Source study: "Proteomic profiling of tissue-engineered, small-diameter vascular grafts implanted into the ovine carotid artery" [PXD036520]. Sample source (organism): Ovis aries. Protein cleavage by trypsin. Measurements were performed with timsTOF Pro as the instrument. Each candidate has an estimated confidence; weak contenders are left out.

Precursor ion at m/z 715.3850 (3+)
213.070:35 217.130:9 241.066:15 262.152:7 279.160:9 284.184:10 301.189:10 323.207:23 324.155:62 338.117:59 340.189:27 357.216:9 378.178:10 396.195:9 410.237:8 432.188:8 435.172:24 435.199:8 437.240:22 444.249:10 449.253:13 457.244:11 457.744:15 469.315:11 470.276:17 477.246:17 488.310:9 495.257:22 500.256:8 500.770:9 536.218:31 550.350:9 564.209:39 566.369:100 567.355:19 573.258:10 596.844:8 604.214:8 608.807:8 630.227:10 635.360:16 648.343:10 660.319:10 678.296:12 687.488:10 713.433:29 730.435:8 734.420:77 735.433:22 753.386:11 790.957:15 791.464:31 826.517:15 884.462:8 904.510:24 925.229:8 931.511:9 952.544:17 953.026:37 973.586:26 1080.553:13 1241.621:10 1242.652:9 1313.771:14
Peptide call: C(+39.99)PPPELPGGPSVFIFPPKPK
Assignment confidence: uncertain
Ion assignments:
566.37 → y5
734.42 → y14^2
324.16 → PPE internal
338.12 → b3
564.21 → b5
213.07 → a2
536.22 → a5
713.43 → y6
340.19 → PEL internal
973.59 → y8
435.17 → b4
323.21 → PPK internal
437.24 → PPEL internal
495.26 → PGGPSV internal
470.28 → FPPK internal
952.54 → y18^2
635.36 → y18^3
826.52 → y7
790.96 → y15^2
241.07 → b2
1313.77 → y12
469.32 → y4
357.22 → y6^2